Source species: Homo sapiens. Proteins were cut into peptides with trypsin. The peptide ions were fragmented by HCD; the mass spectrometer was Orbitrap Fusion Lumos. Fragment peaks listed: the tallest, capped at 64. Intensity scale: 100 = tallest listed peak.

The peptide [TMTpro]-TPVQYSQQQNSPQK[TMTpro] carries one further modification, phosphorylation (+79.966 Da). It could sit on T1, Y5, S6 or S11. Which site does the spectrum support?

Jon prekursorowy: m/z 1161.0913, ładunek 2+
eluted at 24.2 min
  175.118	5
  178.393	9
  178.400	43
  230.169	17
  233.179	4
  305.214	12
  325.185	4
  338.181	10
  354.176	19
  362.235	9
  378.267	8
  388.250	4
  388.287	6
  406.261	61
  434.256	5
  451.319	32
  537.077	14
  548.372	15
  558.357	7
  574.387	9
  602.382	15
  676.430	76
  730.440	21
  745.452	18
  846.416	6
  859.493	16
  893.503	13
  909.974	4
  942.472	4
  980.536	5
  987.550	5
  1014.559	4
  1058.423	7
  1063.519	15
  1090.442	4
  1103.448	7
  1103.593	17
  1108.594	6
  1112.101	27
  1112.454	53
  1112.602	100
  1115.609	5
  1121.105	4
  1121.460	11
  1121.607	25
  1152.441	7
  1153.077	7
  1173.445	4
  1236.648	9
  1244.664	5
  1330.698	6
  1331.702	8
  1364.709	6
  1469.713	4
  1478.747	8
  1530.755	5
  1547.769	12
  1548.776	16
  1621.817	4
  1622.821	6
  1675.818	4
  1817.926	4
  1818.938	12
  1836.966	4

S11 carries the modification: [TMTpro]-TPVQYSQQQNS[Phospho]PQK[TMTpro]. When tested against b8+ at 1236.648, b9+ at 1364.709 and b10+ at 1478.747, the placement at S11 holds and the placement at S6 does not. Evidence: b5+ at 893.503, b8+ at 1236.648 and b10+ at 1478.747. Fits S11. Does not fit Y5. Modification at S11 explains b1+ at 406.261, b3+ at 602.382 and b4+ at 730.440; modification at T1 does not.

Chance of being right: 0.99
Fragment ions:
305.214 → cleaved tag
325.185 → internal PVQ
378.267 → a1+
406.261 → b1+
451.319 → y1+
574.387 → a3+
602.382 → b3+
676.430 → y3+
730.440 → b4+
745.452 → y4-H3PO4+
859.493 → y5-H3PO4+
893.503 → b5+
980.536 → b6+
987.550 → y6-H3PO4+
1108.594 → b7+
1112.101 → precursor-H3PO4++
1115.609 → y7-H3PO4+
1236.648 → b8+
1330.698 → y9-H3PO4+
1331.702 → y9-H3PO4+ iso1
1364.709 → b9+
1478.747 → b10+
1547.769 → b11-H3PO4+
1548.776 → b11-H3PO4+ iso1
1621.817 → y11-H3PO4+
1622.821 → y11-H3PO4+ iso1